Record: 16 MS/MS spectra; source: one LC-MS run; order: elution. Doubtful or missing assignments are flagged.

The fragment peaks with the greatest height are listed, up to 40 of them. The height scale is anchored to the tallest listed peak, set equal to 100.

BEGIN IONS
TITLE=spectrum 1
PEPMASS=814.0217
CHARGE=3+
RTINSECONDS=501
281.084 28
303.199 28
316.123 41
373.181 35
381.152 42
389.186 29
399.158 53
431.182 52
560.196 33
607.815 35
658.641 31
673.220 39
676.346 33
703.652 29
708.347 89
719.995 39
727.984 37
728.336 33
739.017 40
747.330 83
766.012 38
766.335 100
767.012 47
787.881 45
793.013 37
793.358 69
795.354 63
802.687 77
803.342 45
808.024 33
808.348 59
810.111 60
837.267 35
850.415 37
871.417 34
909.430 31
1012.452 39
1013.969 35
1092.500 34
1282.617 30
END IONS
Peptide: GSGGGTGDDYGTHNTRGGGGM[Oxidation]TGAVGK
Probability correct: 0.60
Peak assignments: 303.199 y3, 850.415 y10, 708.347 y15^2+, 1012.452 y21^2+, 766.012 y25^3+, 316.123 b5, 676.346 y15-64^2+, 399.158 b6-18, 808.024 prec-18^3+, 808.348 prec-17^3+

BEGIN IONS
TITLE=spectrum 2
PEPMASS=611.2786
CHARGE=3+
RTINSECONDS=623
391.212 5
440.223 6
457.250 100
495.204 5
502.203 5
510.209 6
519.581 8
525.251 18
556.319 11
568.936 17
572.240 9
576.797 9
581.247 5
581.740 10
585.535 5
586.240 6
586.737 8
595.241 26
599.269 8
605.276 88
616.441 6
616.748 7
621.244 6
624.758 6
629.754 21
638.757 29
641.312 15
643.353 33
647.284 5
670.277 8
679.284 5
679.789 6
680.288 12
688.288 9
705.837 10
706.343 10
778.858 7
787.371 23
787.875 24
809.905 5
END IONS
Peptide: EEYEERSEHSVPGQR
Probability correct: 0.99
Molecular formula: C75H114N24O30; Error: +0.4 ppm; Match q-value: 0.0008
Peak assignments: 457.250 y4, 556.319 y5, 643.353 y6, 576.797 y10^2+, 641.312 y11^2+, 705.837 y12^2+, 787.371 y13^2+, 525.251 y13^3+, 595.241 b9^2+, 638.757 b10^2+, 688.288 b11^2+, 440.223 y4-17, 778.858 y13-17^2+, 586.240 b9-18^2+, 629.754 b10-18^2+, 679.284 b11-18^2+, 605.276 prec-18^3+, 586.737 b9-18^2+ M+1, 679.789 b11-18^2+ M+1, 706.343 y12^2+ M+1, 787.875 y13^2+ M+1

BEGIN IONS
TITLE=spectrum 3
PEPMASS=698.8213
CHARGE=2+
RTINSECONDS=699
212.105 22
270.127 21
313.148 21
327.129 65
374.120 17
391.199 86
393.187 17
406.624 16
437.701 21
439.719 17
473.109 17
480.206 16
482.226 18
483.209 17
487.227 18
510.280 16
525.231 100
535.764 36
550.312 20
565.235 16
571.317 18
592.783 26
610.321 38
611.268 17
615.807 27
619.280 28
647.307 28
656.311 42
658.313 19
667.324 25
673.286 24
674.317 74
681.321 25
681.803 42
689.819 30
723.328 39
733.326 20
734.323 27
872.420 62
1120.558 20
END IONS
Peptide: DPNPTPTPGEPM[Oxidation]K
Probability correct: 0.90
Molecular formula: C59H93N15O22S; Error: -4.3 ppm; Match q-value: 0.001
Peak assignments: 391.199 y3, 674.317 y6, 872.420 y8, 535.764 y10^2+, 592.783 y11^2+, 327.129 b3, 525.231 b5, 723.328 b7, 610.321 y6-64, 656.311 y6-18, 1120.558 y11-64, 689.819 prec-18^2+, 212.105 int PN, 313.148 int NPT, 482.226 int PTPGE

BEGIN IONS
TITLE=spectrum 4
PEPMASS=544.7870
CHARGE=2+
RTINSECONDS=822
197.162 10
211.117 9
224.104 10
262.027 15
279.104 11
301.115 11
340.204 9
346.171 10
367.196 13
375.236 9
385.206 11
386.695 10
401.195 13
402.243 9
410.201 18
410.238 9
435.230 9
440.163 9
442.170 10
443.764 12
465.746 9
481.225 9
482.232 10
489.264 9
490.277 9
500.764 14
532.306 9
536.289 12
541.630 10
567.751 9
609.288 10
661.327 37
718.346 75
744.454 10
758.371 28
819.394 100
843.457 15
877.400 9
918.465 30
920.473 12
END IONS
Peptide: AVVTGGDSGIGR
Probability correct: 0.90
Molecular formula: C44H77N15O17; Error: -2.5 ppm; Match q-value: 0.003
Peak assignments: 402.243 y4, 661.327 y7, 718.346 y8, 819.394 y9, 410.201 y9^2+, 918.465 y10, 401.195 y9-18^2+, 410.238 b5-18

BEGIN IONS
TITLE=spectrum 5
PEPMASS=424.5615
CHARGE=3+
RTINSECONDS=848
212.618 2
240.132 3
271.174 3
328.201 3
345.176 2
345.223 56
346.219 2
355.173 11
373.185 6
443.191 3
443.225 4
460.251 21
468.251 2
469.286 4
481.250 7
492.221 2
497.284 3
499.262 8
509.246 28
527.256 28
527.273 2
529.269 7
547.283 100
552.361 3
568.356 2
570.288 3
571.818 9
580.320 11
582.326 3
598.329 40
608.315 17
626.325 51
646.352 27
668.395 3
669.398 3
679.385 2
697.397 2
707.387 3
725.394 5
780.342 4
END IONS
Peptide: ESRPGVVSDGLR
Probability correct: 0.99
Molecular formula: C52H90N18O19; Error: -0.2 ppm; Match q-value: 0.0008
Peak assignments: 345.223 y3, 460.251 y4, 547.283 y5, 646.352 y6, 571.818 y11^2+, 373.185 b3, 527.256 b5, 626.325 b6, 725.394 b7, 271.174 y2-17, 328.201 y3-17, 443.225 y4-17, 529.269 y5-18, 355.173 b3-18, 509.246 b5-18, 608.315 b6-18, 707.387 b7-18, 499.262 a5, 598.329 a6, 697.397 a7

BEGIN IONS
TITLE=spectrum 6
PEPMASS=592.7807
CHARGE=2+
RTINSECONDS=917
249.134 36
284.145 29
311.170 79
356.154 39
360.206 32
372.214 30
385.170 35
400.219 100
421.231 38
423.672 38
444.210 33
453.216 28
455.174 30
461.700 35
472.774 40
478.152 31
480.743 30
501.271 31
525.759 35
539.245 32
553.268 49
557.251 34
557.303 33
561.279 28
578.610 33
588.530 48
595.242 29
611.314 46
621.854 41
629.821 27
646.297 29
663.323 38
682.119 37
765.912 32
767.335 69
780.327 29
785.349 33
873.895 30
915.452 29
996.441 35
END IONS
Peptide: NNPDATATPGGVA
Probability correct: 0.90
Molecular formula: C48H77N15O20; Error: -0.1 ppm; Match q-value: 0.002
Peak assignments: 400.219 y5, 501.271 y6, 785.349 b8, 996.441 b11, 595.242 b6-18, 767.335 b8-18

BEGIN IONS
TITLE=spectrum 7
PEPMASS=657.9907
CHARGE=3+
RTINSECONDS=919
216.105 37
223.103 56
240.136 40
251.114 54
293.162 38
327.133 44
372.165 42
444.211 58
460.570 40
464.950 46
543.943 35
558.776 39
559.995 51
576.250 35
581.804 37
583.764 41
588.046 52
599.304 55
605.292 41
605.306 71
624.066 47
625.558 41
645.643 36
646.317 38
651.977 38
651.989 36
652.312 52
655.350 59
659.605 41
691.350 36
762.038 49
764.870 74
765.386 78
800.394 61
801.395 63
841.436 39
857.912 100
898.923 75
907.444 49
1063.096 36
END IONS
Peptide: GTVDAFQQNEINKDHAGK
Probability correct: 0.90
Molecular formula: C83H130N26O30; Error: +2.9 ppm; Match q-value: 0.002
Peak assignments: 655.350 y6, 691.350 y12^2+, 764.870 y13^2+, 800.394 y14^2+, 857.912 y15^2+, 907.444 y16^2+, 444.211 b5, 898.923 y16-17^2+, 240.136 b3-18, 651.989 prec-18^3+, 652.312 prec-17^3+

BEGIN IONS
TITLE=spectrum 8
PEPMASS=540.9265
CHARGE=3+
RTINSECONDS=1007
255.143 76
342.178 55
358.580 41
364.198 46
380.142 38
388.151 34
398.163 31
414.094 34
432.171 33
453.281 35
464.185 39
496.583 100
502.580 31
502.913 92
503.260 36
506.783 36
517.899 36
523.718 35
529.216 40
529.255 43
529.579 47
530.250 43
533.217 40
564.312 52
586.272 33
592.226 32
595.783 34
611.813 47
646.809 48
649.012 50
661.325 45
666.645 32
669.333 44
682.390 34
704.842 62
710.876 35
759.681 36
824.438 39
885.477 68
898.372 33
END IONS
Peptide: DPADNSHTTTQVVHV
Probability correct: 0.90
Molecular formula: C67H105N21O26; Error: +2.3 ppm; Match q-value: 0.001
Peak assignments: 255.143 y2, 453.281 y4, 682.390 y6, 611.813 y11^2+, 669.333 y12^2+, 704.842 y13^2+, 502.580 y14^3+, 564.312 y5-17

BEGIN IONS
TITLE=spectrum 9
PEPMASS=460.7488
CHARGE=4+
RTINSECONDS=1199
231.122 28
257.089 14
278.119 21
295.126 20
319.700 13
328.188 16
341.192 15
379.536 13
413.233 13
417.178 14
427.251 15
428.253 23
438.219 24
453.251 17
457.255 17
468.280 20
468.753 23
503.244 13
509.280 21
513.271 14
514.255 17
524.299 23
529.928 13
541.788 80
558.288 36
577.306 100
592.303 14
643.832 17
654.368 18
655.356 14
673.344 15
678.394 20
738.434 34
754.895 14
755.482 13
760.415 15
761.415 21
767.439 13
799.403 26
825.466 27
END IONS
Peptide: VVIDPYAGAESGRLQHK
Probability correct: 0.90
Molecular formula: C81H130N24O25; Error: +1.2 ppm; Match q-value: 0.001
Peak assignments: 738.434 y6, 825.466 y7, 413.233 y7^2+, 513.271 y9^2+, 541.788 y10^2+, 577.306 y11^2+, 427.251 b4, 524.299 b5, 468.753 y8-18^2+

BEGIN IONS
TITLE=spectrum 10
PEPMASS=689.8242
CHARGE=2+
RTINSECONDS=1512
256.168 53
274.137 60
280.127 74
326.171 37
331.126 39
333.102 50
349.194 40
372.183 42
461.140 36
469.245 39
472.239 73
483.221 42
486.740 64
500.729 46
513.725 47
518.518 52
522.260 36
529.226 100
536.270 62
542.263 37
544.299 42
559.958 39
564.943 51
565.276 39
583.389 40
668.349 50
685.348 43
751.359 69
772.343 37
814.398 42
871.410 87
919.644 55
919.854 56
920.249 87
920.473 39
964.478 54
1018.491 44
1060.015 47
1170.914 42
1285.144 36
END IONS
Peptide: VEGENVKDEVFGG
Probability correct: 0.99
Molecular formula: C59H91N15O23; Error: -5.3 ppm; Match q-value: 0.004
Peak assignments: 280.127 y3, 751.359 y7, 964.478 y9, 529.226 b5, 871.410 b8, 500.729 b9^2+, 472.239 int VKDE

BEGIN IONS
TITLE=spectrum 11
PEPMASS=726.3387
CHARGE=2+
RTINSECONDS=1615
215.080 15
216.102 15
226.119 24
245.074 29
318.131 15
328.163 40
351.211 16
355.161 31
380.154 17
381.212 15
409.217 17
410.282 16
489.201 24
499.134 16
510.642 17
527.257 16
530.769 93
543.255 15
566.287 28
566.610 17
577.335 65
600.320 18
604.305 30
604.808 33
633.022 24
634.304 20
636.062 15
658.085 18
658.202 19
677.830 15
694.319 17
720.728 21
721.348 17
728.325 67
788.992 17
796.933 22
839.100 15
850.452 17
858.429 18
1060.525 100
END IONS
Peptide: DEFPEQEPIKYG
Probability correct: 0.85
Molecular formula: C66H94N14O23; Error: +0.8 ppm; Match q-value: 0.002
Peak assignments: 577.335 y5, 1060.525 y9, 530.769 y9^2+, 604.305 y10^2+, 245.074 b2, 489.201 b4, 355.161 int PEQ, 604.808 y10^2+ M+1

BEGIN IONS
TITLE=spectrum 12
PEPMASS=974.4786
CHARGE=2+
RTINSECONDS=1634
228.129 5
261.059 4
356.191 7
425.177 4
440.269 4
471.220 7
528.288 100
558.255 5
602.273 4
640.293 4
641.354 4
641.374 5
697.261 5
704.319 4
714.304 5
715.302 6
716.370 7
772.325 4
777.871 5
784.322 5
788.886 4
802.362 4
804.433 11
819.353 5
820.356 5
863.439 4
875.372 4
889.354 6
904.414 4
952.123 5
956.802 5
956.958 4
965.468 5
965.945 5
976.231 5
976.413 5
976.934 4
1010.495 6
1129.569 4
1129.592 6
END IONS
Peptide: QNIDSSSSPDIYIPQAGR
Probability correct: 0.90
Molecular formula: C82H130N24O31; Error: +4.8 ppm; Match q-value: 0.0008
Peak assignments: 528.288 y5, 641.374 y6, 804.433 y7, 1129.592 y10, 356.191 b3, 471.220 b4, 558.255 b5, 819.353 b8, 714.304 b7-18, 715.302 b7-17, 965.468 prec-18^2+, 965.945 prec-17^2+

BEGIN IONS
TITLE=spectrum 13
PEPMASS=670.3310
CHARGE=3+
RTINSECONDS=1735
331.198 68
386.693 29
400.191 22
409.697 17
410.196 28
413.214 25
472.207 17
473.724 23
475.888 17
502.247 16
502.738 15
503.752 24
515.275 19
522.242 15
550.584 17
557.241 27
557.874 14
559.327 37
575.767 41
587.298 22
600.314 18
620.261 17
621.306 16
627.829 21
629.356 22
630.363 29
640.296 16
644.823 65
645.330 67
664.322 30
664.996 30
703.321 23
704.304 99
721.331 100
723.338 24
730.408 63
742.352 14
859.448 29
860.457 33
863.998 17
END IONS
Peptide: QAKDMFPQGFETANLPSK
Probability correct: 0.90
Molecular formula: C89H137N23O28S; Error: -0.6 ppm; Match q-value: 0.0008
Peak assignments: 331.198 y3, 629.356 y6, 730.408 y7, 859.448 y8, 644.823 y12^2+, 721.331 b6, 409.697 b7^2+, 473.724 b8^2+, 502.247 b9^2+, 575.767 b10^2+, 640.296 b11^2+, 587.298 y11-18^2+, 557.241 b5-17, 703.321 b6-18, 704.304 b6-17, 664.322 prec-18^3+, 645.330 y12^2+ M+1

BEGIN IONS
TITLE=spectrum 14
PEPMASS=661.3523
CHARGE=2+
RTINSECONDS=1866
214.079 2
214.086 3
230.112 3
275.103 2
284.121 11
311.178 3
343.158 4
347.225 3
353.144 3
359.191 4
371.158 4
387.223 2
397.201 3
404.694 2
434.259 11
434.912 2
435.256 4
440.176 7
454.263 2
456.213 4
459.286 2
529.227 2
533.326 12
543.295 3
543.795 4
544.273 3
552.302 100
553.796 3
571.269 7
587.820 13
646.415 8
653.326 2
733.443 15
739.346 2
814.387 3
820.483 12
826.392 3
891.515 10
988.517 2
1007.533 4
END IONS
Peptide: FAPDASSIVSSIK
Probability correct: 0.99
Molecular formula: C59H96N14O20; Error: -1.9 ppm; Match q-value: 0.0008
Peak assignments: 347.225 y3, 434.259 y4, 533.326 y5, 646.415 y6, 733.443 y7, 820.483 y8, 891.515 y9, 552.302 y11^2+, 587.820 y12^2+, 988.517 y10-18, 543.295 y11-18^2+, 543.795 y11-17^2+, 359.191 int ASSI, 371.158 int PDAS, 387.223 int SSIV, 571.269 int PDASSI

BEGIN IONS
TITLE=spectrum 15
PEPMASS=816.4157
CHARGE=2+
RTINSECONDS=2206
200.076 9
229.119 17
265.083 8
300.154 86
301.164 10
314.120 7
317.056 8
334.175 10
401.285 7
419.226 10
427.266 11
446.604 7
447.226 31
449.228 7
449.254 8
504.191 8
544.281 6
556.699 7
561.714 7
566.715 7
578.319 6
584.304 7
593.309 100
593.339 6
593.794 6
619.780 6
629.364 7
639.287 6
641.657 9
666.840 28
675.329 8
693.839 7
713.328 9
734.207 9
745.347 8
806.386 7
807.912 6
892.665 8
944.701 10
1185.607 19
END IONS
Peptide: EVAFPGSAEEVDRLL
Probability correct: 0.90
Molecular formula: C72H114N18O25; Error: -2.1 ppm; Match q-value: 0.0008
Peak assignments: 401.285 y3, 1185.607 y11, 593.309 y11^2+, 666.840 y12^2+, 229.119 b2, 300.154 b3, 447.226 b4, 544.281 b5, 584.304 y11-18^2+, 693.839 y13-17^2+, 419.226 a4, 807.912 prec-17^2+

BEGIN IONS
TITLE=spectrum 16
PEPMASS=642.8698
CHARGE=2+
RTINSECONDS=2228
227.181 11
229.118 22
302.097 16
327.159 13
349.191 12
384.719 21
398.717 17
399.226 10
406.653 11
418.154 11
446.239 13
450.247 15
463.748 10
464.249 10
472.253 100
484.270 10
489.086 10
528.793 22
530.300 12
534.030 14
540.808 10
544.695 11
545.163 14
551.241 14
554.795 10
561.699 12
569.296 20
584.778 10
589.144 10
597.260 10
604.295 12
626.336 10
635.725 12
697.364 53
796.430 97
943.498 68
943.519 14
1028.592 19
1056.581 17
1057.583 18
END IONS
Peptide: ARLSPGDVFIIP
Probability correct: 0.90
Molecular formula: C60H97N15O16; Error: +1.0 ppm; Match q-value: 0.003
Peak assignments: 1057.583 y10, 697.364 b7, 349.191 b7^2+, 796.430 b8, 398.717 b8^2+, 943.498 b9, 472.253 b9^2+, 1056.581 b10, 528.793 b10^2+, 463.748 b9-17^2+, 1028.592 a10, 464.249 b9-17^2+ M+1

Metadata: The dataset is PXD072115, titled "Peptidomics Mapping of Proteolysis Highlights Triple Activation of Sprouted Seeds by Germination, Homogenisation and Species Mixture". Instrument = timsTOF Pro.